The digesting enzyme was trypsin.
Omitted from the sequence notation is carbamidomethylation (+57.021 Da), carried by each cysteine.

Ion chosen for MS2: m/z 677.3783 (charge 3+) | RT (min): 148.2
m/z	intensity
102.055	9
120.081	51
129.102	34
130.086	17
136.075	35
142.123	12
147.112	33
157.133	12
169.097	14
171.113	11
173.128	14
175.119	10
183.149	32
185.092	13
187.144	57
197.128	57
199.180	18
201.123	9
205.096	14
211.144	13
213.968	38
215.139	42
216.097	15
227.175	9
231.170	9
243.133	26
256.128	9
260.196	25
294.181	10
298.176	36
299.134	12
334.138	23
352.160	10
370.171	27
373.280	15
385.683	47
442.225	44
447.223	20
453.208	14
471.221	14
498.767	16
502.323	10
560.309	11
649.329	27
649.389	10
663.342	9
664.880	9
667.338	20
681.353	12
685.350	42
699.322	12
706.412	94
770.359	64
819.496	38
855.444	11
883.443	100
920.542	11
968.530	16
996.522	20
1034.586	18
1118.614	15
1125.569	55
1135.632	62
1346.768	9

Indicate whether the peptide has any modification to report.
No, there is none to report.

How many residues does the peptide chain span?
19 residues in total.

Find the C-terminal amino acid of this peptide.
Lysine, symbol K.

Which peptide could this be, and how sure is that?
ITTPASNPITNTIGFEILK
ID confidence: 0.99

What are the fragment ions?
y1 at 147.112 | y2 at 260.196 | y3 at 373.280 | y3^2 at 187.144 | y4 at 502.323 | y5 at 649.389 | y6 at 706.412 | y7 at 819.496 | y8 at 920.542 | y9 at 1034.586 | y10 at 1135.632 | b2 at 215.139 | b7 at 685.350 | y1-H2O at 129.102 | y1-NH3 at 130.086 | y10-NH3 at 1118.614 | y12-NH3^2 at 664.880 | b2-H2O at 197.128 | b3-H2O at 298.176 | b7-H2O at 667.338 | int. PA at 169.097 | int. IG at 171.113 | int. PI-CO at 183.149 | int. IL-CO at 199.180 | int. GF at 205.096 | int. PI at 211.144 | int. TN at 216.097 | int. IL at 227.175 | int. EI at 243.133 | int. PAS at 256.128 | int. SNP at 299.134 | int. GFE at 334.138 | int. PASN at 370.171 | int. IGFE at 447.223 | Imm-E at 102.055 | Imm-F at 120.081
Apparently also in the isolation window: RGDAAPMAIIELV (2+, m/z 678.37): y2 at 231.170 | b7 at 699.322 | b8 at 770.359 | b9 at 883.443 | b10 at 996.522 | b11 at 1125.569